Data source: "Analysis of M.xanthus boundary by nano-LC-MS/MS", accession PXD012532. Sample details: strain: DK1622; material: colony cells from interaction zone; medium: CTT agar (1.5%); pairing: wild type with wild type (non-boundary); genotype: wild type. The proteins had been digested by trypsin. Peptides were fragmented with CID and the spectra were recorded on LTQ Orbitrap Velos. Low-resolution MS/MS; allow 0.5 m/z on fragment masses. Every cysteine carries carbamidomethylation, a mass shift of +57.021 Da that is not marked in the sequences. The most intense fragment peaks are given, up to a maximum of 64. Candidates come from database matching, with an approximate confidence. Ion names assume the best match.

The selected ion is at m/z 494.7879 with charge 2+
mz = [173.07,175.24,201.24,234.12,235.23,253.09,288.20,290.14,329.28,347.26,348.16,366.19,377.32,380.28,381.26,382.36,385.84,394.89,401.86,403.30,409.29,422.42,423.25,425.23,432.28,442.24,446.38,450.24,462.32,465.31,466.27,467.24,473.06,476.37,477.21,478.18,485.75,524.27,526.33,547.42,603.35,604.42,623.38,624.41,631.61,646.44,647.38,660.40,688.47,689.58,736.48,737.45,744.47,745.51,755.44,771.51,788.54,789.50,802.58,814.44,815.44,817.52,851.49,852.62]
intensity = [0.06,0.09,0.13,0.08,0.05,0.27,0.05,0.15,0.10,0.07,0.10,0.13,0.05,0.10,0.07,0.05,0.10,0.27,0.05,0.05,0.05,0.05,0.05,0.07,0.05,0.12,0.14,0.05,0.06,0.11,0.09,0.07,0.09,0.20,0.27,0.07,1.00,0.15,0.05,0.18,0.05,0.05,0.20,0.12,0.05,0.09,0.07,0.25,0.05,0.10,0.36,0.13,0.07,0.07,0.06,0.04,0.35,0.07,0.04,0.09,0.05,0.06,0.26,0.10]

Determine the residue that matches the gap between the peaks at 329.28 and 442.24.
The residue mass of leucine or isoleucine (L/I) is 113.08, which matches the gap of 112.96.

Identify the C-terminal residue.
K, lysine.

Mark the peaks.
| m/z | ion |
|---|---|
| 234.12 | y2 +SK |
| 347.26 | y3 +I |
| 446.38 | y4 +V |
| 547.42 | y5 +T |
| 660.40 | y6 +L |
| 788.54 | y7 +Q |
| 394.89 | y7++ |
| 201.24 | b2 +AE |
| 329.28 | b3 +Q |
| 442.24 | b4 +L |
| 755.44 | b7 +TVI |
| 771.51 | y7-NH3 |
| 425.23 | b4-NH3 |
| 526.33 | b5-NH3 |
| 173.07 | a2 |
| 485.75 | precursor-H2O++ |
| 789.50 | y7 isotope |

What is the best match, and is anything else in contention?
AEQLTVISK
Match probability: 99%
Next best: -

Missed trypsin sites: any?
None present.

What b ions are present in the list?
b2, b3, b4 and b7.

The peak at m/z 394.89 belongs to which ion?
m/z 394.89: y7++, the last 7 residues (QLTVISK), charge 2+.